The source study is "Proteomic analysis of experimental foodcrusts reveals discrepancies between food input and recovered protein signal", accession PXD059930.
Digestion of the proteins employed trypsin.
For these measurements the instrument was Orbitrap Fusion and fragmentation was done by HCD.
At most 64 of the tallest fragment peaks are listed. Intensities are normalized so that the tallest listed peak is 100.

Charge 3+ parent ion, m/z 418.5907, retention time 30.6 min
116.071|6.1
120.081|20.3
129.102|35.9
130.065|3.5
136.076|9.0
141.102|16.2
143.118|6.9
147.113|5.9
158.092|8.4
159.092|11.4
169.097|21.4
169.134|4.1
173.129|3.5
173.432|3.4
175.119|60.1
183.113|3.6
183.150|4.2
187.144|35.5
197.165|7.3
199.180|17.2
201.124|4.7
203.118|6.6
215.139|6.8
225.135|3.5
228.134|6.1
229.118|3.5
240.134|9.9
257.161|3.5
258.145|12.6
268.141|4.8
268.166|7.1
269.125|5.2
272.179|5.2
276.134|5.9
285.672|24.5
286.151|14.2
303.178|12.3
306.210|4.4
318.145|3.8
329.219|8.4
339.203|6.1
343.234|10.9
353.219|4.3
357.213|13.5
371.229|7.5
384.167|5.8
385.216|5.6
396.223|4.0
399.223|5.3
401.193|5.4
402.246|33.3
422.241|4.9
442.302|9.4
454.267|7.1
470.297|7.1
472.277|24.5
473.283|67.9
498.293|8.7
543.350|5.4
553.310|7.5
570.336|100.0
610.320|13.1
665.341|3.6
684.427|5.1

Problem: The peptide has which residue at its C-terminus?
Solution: Arginine, i.e. R.

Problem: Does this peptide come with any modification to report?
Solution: Nope.

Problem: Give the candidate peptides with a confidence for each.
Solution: TIKEVLPAVQR
P(correct): 99%
Not ruled out: n/a

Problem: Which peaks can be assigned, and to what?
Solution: 141.102 int(PA-CO) | 158.092 y1-NH3 | 169.097 int(PA) | 175.119 y1 | 187.144 a2 | 201.124 int(EV-CO) | 215.139 b2 | 228.134 int(VQ) | 229.118 int(EV) | 240.134 int(KE-H2O) | 258.145 int(KE) | 268.166 int(PAV) | 285.672 y5^2 | 286.151 y2-NH3 | 303.178 y2 | 339.203 int(KEV-H2O) | 343.234 b3 | 353.219 int(IKE-H2O) | 357.213 int(KEV) | 371.229 int(IKE) | 385.216 y3-NH3 | 396.223 int(PAVQ) | 402.246 y3 | 454.267 b4-H2O | 470.297 int(IKEV) | 472.277 b4 | 473.283 y4 | 553.310 y5-NH3 | 570.336 y5 | 684.427 b6